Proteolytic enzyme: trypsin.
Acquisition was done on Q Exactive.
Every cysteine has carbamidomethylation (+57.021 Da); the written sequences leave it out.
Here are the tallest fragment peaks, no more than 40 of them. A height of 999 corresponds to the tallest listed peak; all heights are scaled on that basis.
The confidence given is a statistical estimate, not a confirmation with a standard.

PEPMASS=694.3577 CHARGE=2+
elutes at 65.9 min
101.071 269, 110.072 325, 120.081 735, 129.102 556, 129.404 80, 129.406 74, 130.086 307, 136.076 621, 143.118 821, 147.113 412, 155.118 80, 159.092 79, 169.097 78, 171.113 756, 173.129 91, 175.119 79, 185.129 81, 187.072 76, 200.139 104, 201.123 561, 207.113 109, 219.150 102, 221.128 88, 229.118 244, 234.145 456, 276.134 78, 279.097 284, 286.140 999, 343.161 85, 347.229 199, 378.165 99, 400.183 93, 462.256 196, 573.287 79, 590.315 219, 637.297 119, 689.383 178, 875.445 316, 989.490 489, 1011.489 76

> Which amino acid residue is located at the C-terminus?
Residue: lysine (K).

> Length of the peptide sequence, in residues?
A total of 13 residues.

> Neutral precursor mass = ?
The neutral mass is 1386.701 Da, from (m/z − 1.00728) × 2.

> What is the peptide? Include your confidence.
1. GLDINGEVQDLSK (confident)

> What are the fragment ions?
286.140 → b3
143.118 → a2
171.113 → b2
201.123 → int(LS)
129.102 → y1-H2O
989.490 → y9
234.145 → y2
147.113 → y1
875.445 → y8
130.086 → y1-NH3
101.071 → immonium Q
229.118 → int(LD)
590.315 → y5
347.229 → y3
462.256 → y4
689.383 → y6
400.183 → int(DING)
173.129 → int(LS-CO)
343.161 → int(DIN)
573.287 → y5-NH3
187.072 → int(GE)

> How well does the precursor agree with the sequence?
By calculation the m/z is 694.3568, which means an error of +1.3 ppm.

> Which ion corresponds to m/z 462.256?
m/z 462.256, ion y4, the last 4 residues (DLSK), charge 1+.

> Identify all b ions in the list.
b2 and b3.

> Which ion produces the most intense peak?
The signal at m/z 286.140 is annotated b3: the first 3 residues (GLD), charge 1+.